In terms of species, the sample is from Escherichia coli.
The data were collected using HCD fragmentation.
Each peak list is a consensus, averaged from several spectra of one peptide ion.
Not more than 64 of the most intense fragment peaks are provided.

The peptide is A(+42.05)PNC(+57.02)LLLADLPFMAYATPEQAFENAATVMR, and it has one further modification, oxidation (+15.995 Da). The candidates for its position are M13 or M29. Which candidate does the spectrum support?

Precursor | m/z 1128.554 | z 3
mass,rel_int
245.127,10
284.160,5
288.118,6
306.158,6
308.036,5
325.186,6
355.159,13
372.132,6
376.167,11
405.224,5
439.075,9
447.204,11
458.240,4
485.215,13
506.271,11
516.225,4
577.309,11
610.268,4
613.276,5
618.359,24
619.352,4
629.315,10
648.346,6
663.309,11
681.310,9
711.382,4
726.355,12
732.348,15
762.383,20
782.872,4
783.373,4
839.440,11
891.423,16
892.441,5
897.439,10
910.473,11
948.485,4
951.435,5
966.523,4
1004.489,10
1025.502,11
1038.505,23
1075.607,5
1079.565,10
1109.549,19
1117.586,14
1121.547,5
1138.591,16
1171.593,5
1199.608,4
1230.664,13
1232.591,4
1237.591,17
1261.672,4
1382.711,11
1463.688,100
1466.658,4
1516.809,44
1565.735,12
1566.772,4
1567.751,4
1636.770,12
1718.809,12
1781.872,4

The evidence from y7 at 762.383, y9 at 1038.505 and y13 at 1463.688 fits M13 and not M29. M13 is the modified position, so the peptide reads A(+42.05)PNC(+57.02)LLLADLPFM(+15.99)AYATPEQAFENAATVMR.

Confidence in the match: 98%
Peak assignments:
245.13	y4-NH3++
306.16	y2
325.19	b3
355.16	int PEQ
372.13	int PNC(+57.02)
405.22	y3
485.22	b4
506.27	y4
577.31	y5
648.35	y6
711.38	b6
732.35	y13++
762.38	y7
782.87	y14++
783.37	y14++ iso1
891.42	y8
892.44	y8 iso1
1038.51	y9
1237.59	y11
1463.69	y13